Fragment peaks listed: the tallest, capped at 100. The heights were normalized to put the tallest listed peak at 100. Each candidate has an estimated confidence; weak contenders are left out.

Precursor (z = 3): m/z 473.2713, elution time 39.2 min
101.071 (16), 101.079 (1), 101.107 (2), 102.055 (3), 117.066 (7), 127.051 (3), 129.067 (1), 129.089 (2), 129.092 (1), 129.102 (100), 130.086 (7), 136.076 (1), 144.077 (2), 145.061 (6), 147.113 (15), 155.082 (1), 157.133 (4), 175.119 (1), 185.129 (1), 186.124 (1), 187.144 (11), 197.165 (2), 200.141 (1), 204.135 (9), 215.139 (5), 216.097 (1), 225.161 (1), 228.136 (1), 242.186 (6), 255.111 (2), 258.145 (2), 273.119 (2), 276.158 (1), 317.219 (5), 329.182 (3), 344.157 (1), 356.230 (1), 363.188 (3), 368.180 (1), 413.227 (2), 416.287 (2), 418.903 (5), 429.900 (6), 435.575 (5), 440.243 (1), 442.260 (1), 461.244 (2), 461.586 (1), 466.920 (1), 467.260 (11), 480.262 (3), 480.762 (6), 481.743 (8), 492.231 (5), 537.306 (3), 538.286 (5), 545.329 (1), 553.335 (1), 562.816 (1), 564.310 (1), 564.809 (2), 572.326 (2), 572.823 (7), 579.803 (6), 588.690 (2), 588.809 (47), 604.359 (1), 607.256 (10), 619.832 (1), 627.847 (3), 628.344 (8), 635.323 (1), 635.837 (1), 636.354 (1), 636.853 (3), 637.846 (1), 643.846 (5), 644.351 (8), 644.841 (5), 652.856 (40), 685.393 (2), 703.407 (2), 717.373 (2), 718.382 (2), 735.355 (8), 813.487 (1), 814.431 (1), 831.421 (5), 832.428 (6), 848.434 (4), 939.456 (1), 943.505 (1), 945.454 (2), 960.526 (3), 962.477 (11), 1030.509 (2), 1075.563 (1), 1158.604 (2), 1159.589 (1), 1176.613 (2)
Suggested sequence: IKTLNLKDESEK
ID confidence: fairly confident
PTMs: none | Molecular formula: C61H108N16O22 | Precursor error: +6.8 ppm | Explained intensity: 67% | Backbone bonds with an ion: 11 of 11 | Precursor neutral mass: 1416.792 Da
Annotated peaks: 101.107: K immonium; 102.055: E immonium; 129.102: y1-H2O; 130.086: y1-NH3; 147.113: y1; 187.144: TL-CO internal; 200.141: LN-CO internal; 215.139: TL internal; 225.161: b2-NH3; 228.136: LN internal; 242.186: b2; 258.145: y2-H2O; 276.158: y2; 329.182: TLN internal; 356.230: NLK internal; 363.188: y3; 368.180: y6²⁺; 435.575: y11³⁺; 467.260: prec-H2O³⁺; 481.743: y8²⁺; 492.231: y4; 538.286: y9²⁺; 553.335: b5-NH3; 562.816: b10-H2O²⁺; 579.803: y10-H2O²⁺; 588.809: y10²⁺; 607.256: y5; 643.846: y11-H2O²⁺; 644.351: y11-H2O²⁺ 13C; 652.856: y11²⁺; 735.355: y6; 848.434: y7; 945.454: y8-NH3; 962.477: y8; 1075.563: y9; 1158.604: y10-H2O; 1159.589: y10-NH3; 1176.613: y10

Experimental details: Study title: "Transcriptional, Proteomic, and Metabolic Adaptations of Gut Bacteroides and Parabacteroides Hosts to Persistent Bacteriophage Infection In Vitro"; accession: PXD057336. Protease for the digest: trypsin. Acquisition: HCD on Orbitrap Exploris 480.